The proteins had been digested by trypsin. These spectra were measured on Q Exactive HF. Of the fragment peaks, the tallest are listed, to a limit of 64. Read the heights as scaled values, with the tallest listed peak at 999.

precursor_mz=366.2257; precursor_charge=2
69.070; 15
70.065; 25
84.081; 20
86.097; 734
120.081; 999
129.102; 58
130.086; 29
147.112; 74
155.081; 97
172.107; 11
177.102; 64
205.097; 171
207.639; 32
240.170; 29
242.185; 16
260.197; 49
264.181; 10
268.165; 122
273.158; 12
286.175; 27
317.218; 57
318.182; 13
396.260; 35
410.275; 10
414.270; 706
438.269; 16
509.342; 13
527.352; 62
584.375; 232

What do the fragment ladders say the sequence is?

A neutral mass of 730.437 Da follows from the precursor at m/z 366.2257 with charge 2+.

The y ions, taken from the C-terminus, build up from water plus a proton (19.018):
y1 147.112: +128.094 = K
y2 260.197: +113.085 = L/I
y3 317.218: +57.021 = G
y4 414.270: +97.052 = P
y5 527.352: +113.082 = L/I
y6 584.375: +57.023 = G
Between the last y ion and the whole peptide (MH+): 147.07 = F

b ions, from the N-terminus, starting at a proton (1.007):
b2 205.097: +204.090 = a gap consistent with F + G
b3 318.182: +113.085 = L/I

FGIPGLK is the matched peptide, and its calculated mass is 730.438 Da. Telling L from I takes more than these masses.

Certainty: firm
Interpreted peaks:
70.065  imm(P)
84.081  imm(K-NH3)
86.097  imm(L/I)
120.081  imm(F)
129.102  y1-H2O
130.086  y1-NH3
147.112  y1
155.081  int PG
177.102  a2
205.097  b2
207.639  y4++
242.185  y2-H2O
260.197  y2
264.181  y5++
268.165  int GIP
317.218  y3
318.182  b3
396.260  y4-H2O
414.270  y4
527.352  y5
584.375  y6